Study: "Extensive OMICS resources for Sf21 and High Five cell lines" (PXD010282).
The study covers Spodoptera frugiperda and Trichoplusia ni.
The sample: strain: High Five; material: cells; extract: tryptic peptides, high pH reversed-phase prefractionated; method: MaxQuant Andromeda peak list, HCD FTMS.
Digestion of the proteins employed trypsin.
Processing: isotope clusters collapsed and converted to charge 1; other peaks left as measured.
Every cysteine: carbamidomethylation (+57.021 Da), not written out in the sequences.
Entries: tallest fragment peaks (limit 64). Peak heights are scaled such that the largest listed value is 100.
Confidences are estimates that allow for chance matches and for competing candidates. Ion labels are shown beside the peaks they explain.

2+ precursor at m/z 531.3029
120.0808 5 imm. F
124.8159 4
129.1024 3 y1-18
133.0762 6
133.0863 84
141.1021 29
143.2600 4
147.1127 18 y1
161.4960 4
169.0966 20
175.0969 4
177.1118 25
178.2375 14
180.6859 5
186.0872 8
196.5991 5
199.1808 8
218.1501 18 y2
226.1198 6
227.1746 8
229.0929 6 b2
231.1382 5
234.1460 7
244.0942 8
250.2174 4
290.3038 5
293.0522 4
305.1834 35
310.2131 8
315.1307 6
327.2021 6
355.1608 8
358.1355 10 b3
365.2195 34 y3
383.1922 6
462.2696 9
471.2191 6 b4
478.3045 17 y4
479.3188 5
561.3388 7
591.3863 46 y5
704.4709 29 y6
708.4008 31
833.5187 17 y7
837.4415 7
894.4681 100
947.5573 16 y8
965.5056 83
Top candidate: [Carbamyl]-ANELLIFAK
Match confidence: 0.85
Other candidates: none
Mods: carbamylation on the N-terminus
Chemical formula: C49H80N12O14
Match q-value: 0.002
Observed mass: 1060.591 Da
Residues the ladder does not order: none